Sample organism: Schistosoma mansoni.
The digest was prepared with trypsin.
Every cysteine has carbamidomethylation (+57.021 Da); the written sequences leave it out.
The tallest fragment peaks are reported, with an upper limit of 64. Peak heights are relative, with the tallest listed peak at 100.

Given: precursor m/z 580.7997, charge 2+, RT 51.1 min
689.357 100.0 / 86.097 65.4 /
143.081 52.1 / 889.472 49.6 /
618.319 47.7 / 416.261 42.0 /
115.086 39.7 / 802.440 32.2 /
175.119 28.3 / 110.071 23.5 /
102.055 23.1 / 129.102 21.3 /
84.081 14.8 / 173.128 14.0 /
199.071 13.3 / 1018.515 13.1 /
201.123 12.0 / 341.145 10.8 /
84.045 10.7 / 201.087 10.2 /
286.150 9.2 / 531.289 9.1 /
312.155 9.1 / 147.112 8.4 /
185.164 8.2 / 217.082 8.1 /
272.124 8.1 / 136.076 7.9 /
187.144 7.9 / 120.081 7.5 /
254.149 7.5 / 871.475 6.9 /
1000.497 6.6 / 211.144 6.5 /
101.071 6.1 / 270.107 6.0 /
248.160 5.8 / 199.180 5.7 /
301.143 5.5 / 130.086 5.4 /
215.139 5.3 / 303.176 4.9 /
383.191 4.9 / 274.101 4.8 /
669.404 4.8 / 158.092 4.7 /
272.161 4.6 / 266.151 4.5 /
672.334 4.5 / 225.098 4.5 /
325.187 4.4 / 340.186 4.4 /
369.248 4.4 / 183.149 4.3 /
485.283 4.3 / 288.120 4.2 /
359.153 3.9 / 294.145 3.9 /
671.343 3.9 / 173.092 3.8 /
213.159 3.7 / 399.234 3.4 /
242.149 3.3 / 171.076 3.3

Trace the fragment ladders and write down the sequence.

The precursor at m/z 580.7997, charge 2+, has a neutral mass of 1159.585 Da.

Start at 19.018 (water plus a proton) and follow the y series from the C-terminus:
y1 175.119: +156.101 = R
y2 303.176: +128.057 = Q
y3 416.261: +113.085 = L/I
y4 531.289: +115.028 = D
y5 618.319: +87.030 = S
y6 689.357: +71.038 = A
y7 802.440: +113.083 = L/I
y8 889.472: +87.032 = S
y9 1018.515: +129.043 = E
From the end of the y ladder to the whole peptide (MH+): 142.08 = perhaps A + A

From a start of one proton (1.007), the b ions read from the N-terminal end:
b2 143.081: +142.074 = perhaps A + A
b3 272.124: +129.043 = E
b4 359.153: +87.029 = S

Sequence with mass gaps: <gap 142.074>ESLASDLQR. L = Leu or Ile.

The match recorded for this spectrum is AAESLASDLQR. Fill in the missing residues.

Gap 142.074 -> AA (142.074)
Total: 1159.583 Da calculated, 1159.585 Da from the precursor.

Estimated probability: 99%
Peaks accounted for: 175.119 = y1, 303.176 = y2, 416.261 = y3, 531.289 = y4, 618.319 = y5, 689.357 = y6, 802.440 = y7, 889.472 = y8, 1018.515 = y9, 143.081 = b2, 272.124 = b3, 359.153 = b4, 158.092 = y1-NH3, 286.150 = y2-NH3, 399.234 = y3-NH3, 671.343 = y6-H2O, 672.334 = y6-NH3, 1000.497 = y9-H2O, 341.145 = b4-H2O, 115.086 = a2, 173.092 = internal-AE-CO, 173.128 = internal-SL-CO, 199.071 = internal-ES-H2O, 201.087 = internal-AE, 201.123 = internal-SL, 217.082 = internal-ES, 242.149 = internal-LQ, 254.149 = internal-SLA-H2O, 270.107 = internal-AES-H2O, 272.161 = internal-SLA, 274.101 = internal-ASD, 288.120 = internal-AES, 84.045 = imm E-H2O, 86.097 = imm L/I, 101.071 = imm Q, 102.055 = imm E